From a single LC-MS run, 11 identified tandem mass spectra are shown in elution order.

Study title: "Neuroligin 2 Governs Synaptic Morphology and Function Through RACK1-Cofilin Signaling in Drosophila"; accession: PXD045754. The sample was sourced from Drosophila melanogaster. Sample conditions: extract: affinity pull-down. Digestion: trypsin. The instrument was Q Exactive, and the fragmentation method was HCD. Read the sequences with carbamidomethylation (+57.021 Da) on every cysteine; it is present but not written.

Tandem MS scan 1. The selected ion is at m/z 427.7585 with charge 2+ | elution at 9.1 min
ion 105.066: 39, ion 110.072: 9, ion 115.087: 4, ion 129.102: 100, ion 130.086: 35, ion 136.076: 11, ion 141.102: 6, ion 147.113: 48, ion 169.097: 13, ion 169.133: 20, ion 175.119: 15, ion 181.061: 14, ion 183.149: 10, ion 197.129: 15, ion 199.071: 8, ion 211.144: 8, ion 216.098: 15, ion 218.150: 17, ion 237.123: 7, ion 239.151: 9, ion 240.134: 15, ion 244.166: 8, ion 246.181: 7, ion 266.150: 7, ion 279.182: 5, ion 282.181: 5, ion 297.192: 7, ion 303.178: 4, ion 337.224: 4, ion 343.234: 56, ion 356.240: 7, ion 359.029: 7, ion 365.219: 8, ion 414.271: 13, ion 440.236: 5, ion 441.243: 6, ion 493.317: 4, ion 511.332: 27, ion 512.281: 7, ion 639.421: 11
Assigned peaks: y1 at 147.113, y2 at 246.181, y3 at 343.234, y4 at 414.271, y6 at 639.421, b2 at 216.098, b4 at 441.243, b5 at 512.281, y1-H2O at 129.102, y1-NH3 at 130.086, b2-NH3 at 199.071, int(PAP) at 266.150, int(KPA) at 297.192, int(PAPV) at 365.219
Top hit: SQKPAPVK
Estimated confidence: near certain, 99%

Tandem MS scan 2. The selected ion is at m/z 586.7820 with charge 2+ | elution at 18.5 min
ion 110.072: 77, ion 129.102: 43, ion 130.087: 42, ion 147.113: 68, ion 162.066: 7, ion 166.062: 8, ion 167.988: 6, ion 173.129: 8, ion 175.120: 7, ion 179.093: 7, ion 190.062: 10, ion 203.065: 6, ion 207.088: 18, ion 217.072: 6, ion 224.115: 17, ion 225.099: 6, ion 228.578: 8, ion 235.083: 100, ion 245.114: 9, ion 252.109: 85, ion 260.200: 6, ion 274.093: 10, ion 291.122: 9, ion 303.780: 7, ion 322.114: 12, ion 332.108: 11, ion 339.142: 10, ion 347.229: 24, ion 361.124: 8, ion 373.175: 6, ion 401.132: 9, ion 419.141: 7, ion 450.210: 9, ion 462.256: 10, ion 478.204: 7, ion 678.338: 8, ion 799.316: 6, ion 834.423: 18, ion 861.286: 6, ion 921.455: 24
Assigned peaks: y1 at 147.113, y2 at 260.200, y3 at 347.229, y4 at 462.256, y6 at 678.338, y8 at 834.423, y9 at 921.455, b2 at 252.109, b3 at 339.142, y1-H2O at 129.102, y1-NH3 at 130.087, b2-NH3 at 235.083, b3-NH3 at 322.114, b5-NH3 at 478.204, a2 at 224.115, int(DS) at 203.065, int(HS-H2O) at 207.088, int(HS) at 225.099, int(SED) at 332.108, int(GVSE) at 373.175, int(SEDS) at 419.141, imm(H) at 110.072
Top hit: NHSGVSEDSLK
Estimated confidence: near certain, 99%

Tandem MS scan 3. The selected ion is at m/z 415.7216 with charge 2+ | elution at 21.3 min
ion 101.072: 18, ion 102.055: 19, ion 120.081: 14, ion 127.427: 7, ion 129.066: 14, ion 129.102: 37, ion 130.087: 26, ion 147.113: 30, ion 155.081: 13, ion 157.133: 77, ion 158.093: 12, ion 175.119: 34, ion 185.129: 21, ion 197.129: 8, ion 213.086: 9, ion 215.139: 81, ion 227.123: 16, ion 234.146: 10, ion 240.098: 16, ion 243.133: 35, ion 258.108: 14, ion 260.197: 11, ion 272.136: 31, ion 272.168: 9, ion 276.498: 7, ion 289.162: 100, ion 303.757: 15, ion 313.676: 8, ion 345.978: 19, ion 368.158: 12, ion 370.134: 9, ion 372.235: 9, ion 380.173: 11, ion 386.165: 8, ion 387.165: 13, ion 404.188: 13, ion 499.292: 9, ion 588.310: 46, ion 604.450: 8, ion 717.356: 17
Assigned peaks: y1 at 175.119, y2 at 289.162, y3 at 404.188, y5 at 588.310, y6 at 717.356, b2 at 243.133, y1-NH3 at 158.093, y2-NH3 at 272.136, y3-NH3 at 387.165, a2 at 215.139, int(AI-CO) at 157.133, int(AI) at 185.129, imm(E) at 102.055
Top hit: LEAIDNR
Estimated confidence: near certain, 98%

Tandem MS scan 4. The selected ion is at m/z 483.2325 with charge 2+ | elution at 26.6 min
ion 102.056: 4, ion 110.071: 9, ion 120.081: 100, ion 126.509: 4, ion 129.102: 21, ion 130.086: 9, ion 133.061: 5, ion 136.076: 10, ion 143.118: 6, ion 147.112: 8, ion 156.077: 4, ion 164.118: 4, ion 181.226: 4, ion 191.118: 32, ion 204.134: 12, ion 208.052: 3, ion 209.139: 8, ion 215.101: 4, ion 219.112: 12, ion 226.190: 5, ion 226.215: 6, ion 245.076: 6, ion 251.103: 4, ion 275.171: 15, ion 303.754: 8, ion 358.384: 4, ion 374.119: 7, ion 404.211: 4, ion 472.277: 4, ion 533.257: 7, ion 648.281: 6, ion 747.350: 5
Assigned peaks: y1 at 147.112, y2 at 204.134, y3 at 275.171, y4 at 404.211, y5 at 533.257, y6 at 648.281, y7 at 747.350, b2 at 219.112, y1-H2O at 129.102, y1-NH3 at 130.086, a2 at 191.118, int(VD) at 215.101, int(DE) at 245.076, int(DEE) at 374.119, imm(E) at 102.056, imm(F) at 120.081
Top hit: FAVDEEAGK
Estimated confidence: near certain, 99%

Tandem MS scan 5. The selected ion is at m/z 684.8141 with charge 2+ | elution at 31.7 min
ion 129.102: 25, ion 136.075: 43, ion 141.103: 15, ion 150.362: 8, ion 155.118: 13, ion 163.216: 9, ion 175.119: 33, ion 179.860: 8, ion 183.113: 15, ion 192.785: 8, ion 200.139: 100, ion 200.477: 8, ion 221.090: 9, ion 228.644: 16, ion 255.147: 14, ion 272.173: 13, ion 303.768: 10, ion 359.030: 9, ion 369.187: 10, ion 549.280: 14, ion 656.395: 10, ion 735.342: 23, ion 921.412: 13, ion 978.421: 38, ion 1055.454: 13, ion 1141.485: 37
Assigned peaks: y1 at 175.119, y2 at 272.173, y4 at 549.280, y6 at 735.342, y8 at 921.412, y9 at 978.421, y10 at 1141.485, y2-NH3 at 255.147, y3-NH3 at 369.187, a2 at 200.139, int(YG) at 221.090, imm(Y) at 136.075
Top hit: NIYGGEGEYNPR
Estimated confidence: near certain, 99%

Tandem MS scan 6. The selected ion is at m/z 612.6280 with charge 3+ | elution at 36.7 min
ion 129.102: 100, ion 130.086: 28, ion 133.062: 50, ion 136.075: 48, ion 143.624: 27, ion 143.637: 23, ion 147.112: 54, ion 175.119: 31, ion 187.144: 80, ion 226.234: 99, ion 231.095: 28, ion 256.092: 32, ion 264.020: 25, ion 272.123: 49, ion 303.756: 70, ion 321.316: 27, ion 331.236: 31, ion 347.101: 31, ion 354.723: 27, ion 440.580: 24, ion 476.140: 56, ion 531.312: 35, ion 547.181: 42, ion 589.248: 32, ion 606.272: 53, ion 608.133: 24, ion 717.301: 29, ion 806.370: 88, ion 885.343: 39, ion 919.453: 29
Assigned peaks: y1 at 147.112, y3 at 331.236, y5 at 531.312, y7 at 806.370, y8 at 919.453, b5 at 589.248, b6 at 717.301, y1-H2O at 129.102, y1-NH3 at 130.086, int(AEA) at 272.123, int(DCA) at 347.101, int(DCAE) at 476.140
Top hit: DKTEDQVTIDCAEAIK
Estimated confidence: very likely, 90%

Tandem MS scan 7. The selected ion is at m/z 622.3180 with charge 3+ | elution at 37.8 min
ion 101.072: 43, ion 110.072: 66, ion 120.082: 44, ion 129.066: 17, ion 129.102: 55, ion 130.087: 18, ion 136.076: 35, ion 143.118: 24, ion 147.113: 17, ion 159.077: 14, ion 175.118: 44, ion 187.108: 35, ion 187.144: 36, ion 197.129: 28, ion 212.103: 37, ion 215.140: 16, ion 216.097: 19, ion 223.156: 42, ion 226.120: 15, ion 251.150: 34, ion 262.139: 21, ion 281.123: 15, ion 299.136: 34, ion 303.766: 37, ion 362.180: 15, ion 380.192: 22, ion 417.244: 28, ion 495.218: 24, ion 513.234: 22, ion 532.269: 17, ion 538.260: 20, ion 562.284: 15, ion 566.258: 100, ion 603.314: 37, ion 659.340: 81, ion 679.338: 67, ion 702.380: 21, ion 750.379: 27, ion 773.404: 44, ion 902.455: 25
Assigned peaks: y1 at 147.113, y2 at 262.139, y5 at 562.284, y6 at 659.340, b2 at 251.150, b3 at 380.192, b4 at 495.218, b5 at 566.258, b6 at 679.338, b7 at 750.379, y1-H2O at 129.102, y1-NH3 at 130.087, b3-H2O at 362.180, b10-H2O 2+ at 538.260, a2 at 223.156, int(AS) at 159.077, int(SV) at 187.108, int(PN) at 212.103, int(SQ) at 216.097, int(PNS-H2O) at 281.123, int(PNS) at 299.136, int(PNSVD) at 513.234, imm(Q) at 101.072, imm(H) at 110.072
Top hit: HIEDAIASQQLPNSVDK
Estimated confidence: near certain, 99%

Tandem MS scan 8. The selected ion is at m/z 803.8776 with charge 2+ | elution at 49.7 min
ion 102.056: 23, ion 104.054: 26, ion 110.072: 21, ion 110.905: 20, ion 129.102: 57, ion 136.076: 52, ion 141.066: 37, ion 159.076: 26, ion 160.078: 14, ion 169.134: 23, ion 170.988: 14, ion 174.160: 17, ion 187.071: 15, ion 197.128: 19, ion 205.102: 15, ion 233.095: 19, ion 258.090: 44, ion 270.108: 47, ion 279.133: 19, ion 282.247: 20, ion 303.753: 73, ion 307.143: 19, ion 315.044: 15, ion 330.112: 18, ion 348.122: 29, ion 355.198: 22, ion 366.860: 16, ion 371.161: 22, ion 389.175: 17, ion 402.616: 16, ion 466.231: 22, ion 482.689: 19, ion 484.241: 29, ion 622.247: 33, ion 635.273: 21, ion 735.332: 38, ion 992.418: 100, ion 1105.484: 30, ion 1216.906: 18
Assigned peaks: y2 at 307.143, y5 at 622.247, y6 at 735.332, y8 at 992.418, b2 at 159.076, y1-H2O at 129.102, b2-H2O at 141.066, b3-H2O at 270.108, b5-H2O at 484.241, imm(E) at 102.056
Top hit: GTEITIPCLGEECK
Estimated confidence: very likely, 90%

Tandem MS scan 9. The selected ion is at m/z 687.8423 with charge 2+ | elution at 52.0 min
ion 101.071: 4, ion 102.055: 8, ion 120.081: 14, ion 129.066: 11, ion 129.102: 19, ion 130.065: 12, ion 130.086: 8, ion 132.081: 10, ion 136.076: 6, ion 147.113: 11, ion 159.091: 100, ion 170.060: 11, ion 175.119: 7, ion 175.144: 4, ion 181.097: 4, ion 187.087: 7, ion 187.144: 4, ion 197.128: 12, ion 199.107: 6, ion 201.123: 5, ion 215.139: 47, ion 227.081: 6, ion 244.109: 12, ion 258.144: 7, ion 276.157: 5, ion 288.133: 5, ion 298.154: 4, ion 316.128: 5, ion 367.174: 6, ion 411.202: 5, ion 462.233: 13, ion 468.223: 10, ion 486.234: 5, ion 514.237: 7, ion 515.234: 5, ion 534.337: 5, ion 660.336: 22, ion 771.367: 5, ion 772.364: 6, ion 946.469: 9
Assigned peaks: y1 at 147.113, y2 at 276.157, y3 at 462.233, y5 at 660.336, b4 at 486.234, y1-H2O at 129.102, y1-NH3 at 130.086, y2-H2O at 258.144, y6-H2O at 771.367, b3-H2O at 411.202, b4-H2O at 468.223, a1 at 102.055, a2 at 215.139, int(PT-H2O) at 181.097, int(PT) at 199.107, int(WG) at 244.109, int(TW) at 288.133, int(WE) at 316.128, imm(W) at 159.091, y6-H2O isotope at 772.364
Top hit: EIWGVEPTWEK as its M+1 isotope
Estimated confidence: very likely, 90%

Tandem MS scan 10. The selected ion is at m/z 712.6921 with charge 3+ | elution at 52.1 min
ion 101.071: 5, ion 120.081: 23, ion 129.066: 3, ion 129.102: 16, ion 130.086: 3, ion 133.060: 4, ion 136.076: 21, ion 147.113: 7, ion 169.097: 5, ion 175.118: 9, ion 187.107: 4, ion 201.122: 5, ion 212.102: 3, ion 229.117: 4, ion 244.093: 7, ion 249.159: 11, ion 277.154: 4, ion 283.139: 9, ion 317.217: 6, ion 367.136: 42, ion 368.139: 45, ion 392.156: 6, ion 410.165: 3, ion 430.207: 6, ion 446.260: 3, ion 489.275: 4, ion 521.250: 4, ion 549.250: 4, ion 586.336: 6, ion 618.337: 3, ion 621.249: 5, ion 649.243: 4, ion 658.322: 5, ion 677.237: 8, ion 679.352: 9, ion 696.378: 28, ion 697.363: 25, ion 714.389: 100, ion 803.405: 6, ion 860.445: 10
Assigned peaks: y1 at 147.113, y3 at 317.217, y4 at 446.260, y10 at 860.445, b2 at 277.154, y1-H2O at 129.102, y1-NH3 at 130.086, a2 at 249.159, imm(F) at 120.081, imm(Y) at 136.076
Top hit: LYGGEPANFLDVGGGATAEAVK
Estimated confidence: very likely, 90%

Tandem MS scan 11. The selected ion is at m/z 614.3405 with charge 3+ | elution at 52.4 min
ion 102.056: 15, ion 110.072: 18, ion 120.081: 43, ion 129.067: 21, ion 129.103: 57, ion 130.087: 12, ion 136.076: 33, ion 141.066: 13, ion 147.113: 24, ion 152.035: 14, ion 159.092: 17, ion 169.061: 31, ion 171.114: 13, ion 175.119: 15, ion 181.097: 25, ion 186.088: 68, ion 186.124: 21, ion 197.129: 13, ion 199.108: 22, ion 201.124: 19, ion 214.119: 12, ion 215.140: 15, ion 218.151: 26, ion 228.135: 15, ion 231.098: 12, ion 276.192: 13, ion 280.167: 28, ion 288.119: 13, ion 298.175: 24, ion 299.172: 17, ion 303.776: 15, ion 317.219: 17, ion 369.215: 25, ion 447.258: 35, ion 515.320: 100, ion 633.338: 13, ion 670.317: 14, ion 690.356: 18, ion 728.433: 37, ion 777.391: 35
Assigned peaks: y1 at 147.113, y2 at 218.151, y3 at 317.219, y5 at 515.320, y7 at 728.433, b2 at 186.088, b3 at 299.172, y1-H2O at 129.103, y1-NH3 at 130.087, y2-NH3 at 201.124, b2-NH3 at 169.061, int(VPT-H2O) at 280.167, int(TEG) at 288.119, int(VPT) at 298.175, int(PTVA) at 369.215, imm(E) at 102.056
Top hit: GQLTEGVSDLINVPTVAK
Estimated confidence: very likely, 90%